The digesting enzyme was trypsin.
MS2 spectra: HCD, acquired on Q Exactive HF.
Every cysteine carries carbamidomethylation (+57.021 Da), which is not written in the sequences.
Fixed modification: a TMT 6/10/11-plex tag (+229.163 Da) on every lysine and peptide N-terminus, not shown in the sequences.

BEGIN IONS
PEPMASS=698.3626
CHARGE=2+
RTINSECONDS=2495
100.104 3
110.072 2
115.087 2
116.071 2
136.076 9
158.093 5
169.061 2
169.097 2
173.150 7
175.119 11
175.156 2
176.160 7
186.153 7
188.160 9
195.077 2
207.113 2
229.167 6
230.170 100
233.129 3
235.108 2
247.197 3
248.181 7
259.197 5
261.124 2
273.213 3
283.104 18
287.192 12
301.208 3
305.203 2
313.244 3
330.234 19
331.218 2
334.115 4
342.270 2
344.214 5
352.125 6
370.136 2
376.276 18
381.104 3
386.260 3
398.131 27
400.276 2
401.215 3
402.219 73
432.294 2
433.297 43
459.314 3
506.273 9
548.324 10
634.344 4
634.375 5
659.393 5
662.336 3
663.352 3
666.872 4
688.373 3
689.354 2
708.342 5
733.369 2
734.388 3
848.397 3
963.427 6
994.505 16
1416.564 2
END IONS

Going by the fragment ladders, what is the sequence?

The precursor, m/z 698.3626 with charge state 2+, has neutral mass 1394.711 Da.

Take water plus a proton (19.018) as the start and read the y series from the C-terminus:
y1 376.276: +357.258 = K(+229.16)
y2 433.297: +57.021 = G
y3 548.324: +115.027 = D
y4 663.352: +115.028 = D
y5 734.388: +71.036 = A
y7 994.505: +260.117 = tentatively L/I + M(+15.99), or P + Y, order unknown
What is left from the last y ion to MH+: 401.21 = tentatively D + G, after taking off the terminal +229.16, order unknown

In the b series, reading runs from the N-terminus and begins at a proton (1.007):
b1 287.192: +286.185 = G with the terminal +229.16
b2 402.219: +115.027 = D
b4 662.336: +260.117 = tentatively L/I + M(+15.99), or P + Y, order unknown
b5 733.369: +71.033 = A
b6 848.397: +115.028 = D
b7 963.427: +115.030 = D
Between the last b ion and the whole peptide (MH+ - H2O): 414.28 = tentatively G + K(+229.16), order unknown

Together the steps give GD<260.117>ADDGK, with each open stretch written as its mass.

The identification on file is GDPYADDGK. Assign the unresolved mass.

Gap 260.117 -> PY (260.116)
Whole peptide: calculated 1394.708 Da, measured 1394.711.

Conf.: high, 99%
Annotated peaks:
ion	m/z
y1	376.276
y2	433.297
y3	548.324
y4	663.352
y5	734.388
y7	994.505
b1	287.192
b2	402.219
b4	662.336
b5	733.369
b6	848.397
b7	963.427
a1	259.197
a4	634.344
precursor-H2O^2	689.354
immonium Y	136.076
cleaved tag	230.170